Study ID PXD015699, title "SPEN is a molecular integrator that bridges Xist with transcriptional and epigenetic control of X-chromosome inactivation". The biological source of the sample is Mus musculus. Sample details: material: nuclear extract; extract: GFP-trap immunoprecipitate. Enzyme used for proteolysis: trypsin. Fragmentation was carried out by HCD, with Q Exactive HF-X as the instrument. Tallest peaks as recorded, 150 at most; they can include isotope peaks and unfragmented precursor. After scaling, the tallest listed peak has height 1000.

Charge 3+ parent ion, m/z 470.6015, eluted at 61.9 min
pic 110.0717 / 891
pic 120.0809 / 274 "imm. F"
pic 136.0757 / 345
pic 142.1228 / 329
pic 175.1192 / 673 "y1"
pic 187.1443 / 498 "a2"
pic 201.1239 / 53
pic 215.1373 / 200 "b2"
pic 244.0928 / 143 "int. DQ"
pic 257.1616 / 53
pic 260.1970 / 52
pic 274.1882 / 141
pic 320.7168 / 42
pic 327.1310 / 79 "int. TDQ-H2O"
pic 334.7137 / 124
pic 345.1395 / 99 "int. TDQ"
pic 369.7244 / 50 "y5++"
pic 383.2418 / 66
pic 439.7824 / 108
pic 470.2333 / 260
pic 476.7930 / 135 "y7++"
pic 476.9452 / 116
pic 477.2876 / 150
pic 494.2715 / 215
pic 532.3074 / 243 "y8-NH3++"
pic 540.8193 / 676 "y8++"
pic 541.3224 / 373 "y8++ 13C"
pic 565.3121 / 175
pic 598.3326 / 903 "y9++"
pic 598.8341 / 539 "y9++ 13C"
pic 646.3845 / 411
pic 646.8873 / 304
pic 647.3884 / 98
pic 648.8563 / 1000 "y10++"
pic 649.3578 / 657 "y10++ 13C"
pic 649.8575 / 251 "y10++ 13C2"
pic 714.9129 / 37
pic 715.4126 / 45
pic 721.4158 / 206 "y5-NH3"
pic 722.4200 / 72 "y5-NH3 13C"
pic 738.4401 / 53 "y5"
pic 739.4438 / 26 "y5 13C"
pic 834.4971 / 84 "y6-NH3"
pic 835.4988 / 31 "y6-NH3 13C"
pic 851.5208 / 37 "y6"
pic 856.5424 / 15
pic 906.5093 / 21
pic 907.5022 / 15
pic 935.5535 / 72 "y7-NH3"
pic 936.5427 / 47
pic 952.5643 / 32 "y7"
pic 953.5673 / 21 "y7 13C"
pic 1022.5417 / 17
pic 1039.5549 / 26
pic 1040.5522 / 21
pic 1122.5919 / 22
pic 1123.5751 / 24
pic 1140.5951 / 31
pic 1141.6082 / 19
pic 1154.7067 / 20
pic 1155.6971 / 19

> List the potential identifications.
LTDQTLFFLRR, 0.99

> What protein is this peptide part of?
Lysine-specific demethylase 2A (Kdm2a, P59997), residues 1106 to 1116.